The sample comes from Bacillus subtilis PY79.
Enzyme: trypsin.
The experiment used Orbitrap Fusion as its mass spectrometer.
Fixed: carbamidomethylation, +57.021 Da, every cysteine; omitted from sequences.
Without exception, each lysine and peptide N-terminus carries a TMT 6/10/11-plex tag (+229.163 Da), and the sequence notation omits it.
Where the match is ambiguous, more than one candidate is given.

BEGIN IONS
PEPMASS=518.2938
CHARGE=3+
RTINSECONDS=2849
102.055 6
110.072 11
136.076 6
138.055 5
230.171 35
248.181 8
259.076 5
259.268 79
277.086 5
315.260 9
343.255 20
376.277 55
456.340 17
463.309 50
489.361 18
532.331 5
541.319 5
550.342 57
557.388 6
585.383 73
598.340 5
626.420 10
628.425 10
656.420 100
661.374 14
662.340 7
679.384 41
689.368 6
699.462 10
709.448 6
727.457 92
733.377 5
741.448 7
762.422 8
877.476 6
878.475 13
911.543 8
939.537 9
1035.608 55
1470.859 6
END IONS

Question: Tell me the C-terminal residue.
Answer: K = lysine.

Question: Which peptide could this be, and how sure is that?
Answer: {"IIEAAM(ox)ESSK": "confident, 99%"}

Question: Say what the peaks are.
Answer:
* 656.420 = b4
* 727.457 = b5
* 585.383 = b3
* 550.342 = y3
* 376.277 = y1
* 463.309 = y2
* 679.384 = y4
* 230.171 = cleaved tag
* 343.255 = b1
* 456.340 = b2
* 661.374 = y4-H2O
* 699.462 = a5
* 628.425 = a4
* 939.537 = b7-CH4SO
* 315.260 = a1
* 762.422 = y5-CH4SO
* 102.055 = immonium E
* 557.388 = a3
* 709.448 = b5-H2O
* 277.086 = internal M(ox)E
* 532.331 = y3-H2O
* 259.076 = internal M(ox)E-H2O

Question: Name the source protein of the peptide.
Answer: scyllo-inositol 2-dehydrogenase (NADP(+)) IolW (iolW, O32223), residues 340 to 349.

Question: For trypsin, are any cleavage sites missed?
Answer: None.

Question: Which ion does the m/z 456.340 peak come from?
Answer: m/z 456.340 is labelled b2, which refers to the first 2 residues (II), charge 1+.

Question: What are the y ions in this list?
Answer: y1, y2, y3 and y4.